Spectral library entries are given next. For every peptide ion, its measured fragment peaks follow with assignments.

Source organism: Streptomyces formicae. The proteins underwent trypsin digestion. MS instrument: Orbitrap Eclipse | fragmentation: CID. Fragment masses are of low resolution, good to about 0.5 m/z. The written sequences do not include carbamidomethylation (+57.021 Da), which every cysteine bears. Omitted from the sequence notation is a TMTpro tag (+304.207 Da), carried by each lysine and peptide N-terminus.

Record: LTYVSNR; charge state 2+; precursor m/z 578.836
175.09 6 y_1
230.15 5
272.11 5 y_2-NH3
342.11 9
359.17 9 y_3-NH3
376.24 4 y_3
390.22 8 a_1
418.31 34 b_1
441.32 3
475.20 8 y_4
519.37 14 b_2
526.23 6
528.40 4
538.42 7
543.25 4
543.59 4
543.94 4
544.28 6
548.00 4
554.74 6
556.80 19
557.40 4
557.89 17
560.77 4
561.22 7
561.87 12
563.79 14
569.83 65 p-H2O++
570.38 66
638.29 13 y_5
664.37 4 b_3-H2O
682.44 22 b_3
739.42 43 y_6
740.30 5 y_6 M+1
781.52 59 b_4
782.46 4 b_4 M+1
787.42 5
850.43 4 b_5-H2O
852.38 8
868.51 19 b_5
924.54 4
925.54 8
927.51 17
928.40 4
964.56 7 b_6-H2O
979.51 4
982.55 29 b_6
983.49 5 b_6 M+1
995.54 36
996.54 100
997.54 32
998.55 41
999.15 5
999.57 100
1000.57 69
1001.54 79
1002.53 88
1003.37 5
1024.53 4
1025.44 6
1026.52 3
1027.48 8
1028.53 5
1030.51 4
Certainty: 0.99

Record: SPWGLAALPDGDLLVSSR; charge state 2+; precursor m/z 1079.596
364.23 2 a_1
392.28 15 b_1
596.38 2
647.41 4 a_3
674.42 31 y_6
675.41 14 b_3
681.37 3
709.39 4
732.39 9 b_4
817.36 4 a_5
817.71 3
827.96 2
845.49 25 b_5
846.09 3
846.50 68 y_8
847.48 8 y_8 M+1
877.68 7
883.96 4 y_17++
903.94 3
912.97 18
913.51 8
916.52 28 b_6
917.47 2 b_6 M+1
987.53 56 b_7
988.60 8 b_7 M+1
1017.98 7
1018.56 3
1027.06 72
1027.56 29
1028.20 3
1040.53 4 y_10-H2O
1041.44 3
1058.52 100 y_10
1059.49 13 y_10 M+1
1061.76 3
1099.60 3
1100.66 63 b_8
1101.68 6 b_8 M+1
1149.72 3
1171.64 28 y_11
1172.71 4 y_11 M+1
1242.66 28 y_12
1243.63 6 y_12 M+1
1312.73 36 b_10
1313.27 2
1313.71 43 y_13
1314.69 10 y_13 M+1
1426.73 9 y_14
1427.79 3 y_14 M+1
1483.84 28 y_15
1484.76 27
1485.71 5
1597.81 2 b_13
1669.80 3 y_16
1710.93 5 b_14
1766.94 60 y_17
1767.96 20 y_17 M+1
1809.96 6 b_15
1853.93 4
1928.93 3
1996.98 3
1997.97 9
1998.96 4
1999.85 4
Certainty: 0.99

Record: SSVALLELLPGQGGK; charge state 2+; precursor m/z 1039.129
479.23 1 b_2
508.26 1
565.34 5 y_3
578.32 3 b_3
649.36 7 b_4
693.43 1 y_4
734.47 1
750.44 3 y_5
762.44 10 b_5
763.50 1 b_5 M+1
829.41 1 y_6-H2O
830.36 2
846.45 3
847.48 100 y_6
848.48 17 y_6 M+1
849.53 1
874.56 4
875.54 14 b_6
876.49 2 b_6 M+1
960.60 17 y_7
961.56 2 y_7 M+1
1004.57 21 b_7
1005.47 4 b_7 M+1
1021.02 2
1021.65 2
1073.63 9 y_8
1074.54 1 y_8 M+1
1089.74 1
1117.65 47 b_8
1118.60 8 b_8 M+1
1184.59 1
1202.68 15 y_9
1203.42 1
1203.78 2
1212.65 2
1213.70 1
1229.78 2
1230.38 2
1230.76 74 b_9
1231.77 17 b_9 M+1
1315.75 8 y_10
1316.65 1 y_10 M+1
1428.82 4 y_11
1429.89 2 y_11 M+1
1499.84 4 y_12
1500.88 2 y_12 M+1
1512.82 3 b_12
1685.87 1
1915.93 1
1916.99 2
1920.99 2
1922.09 6
1923.04 3
Certainty: 0.99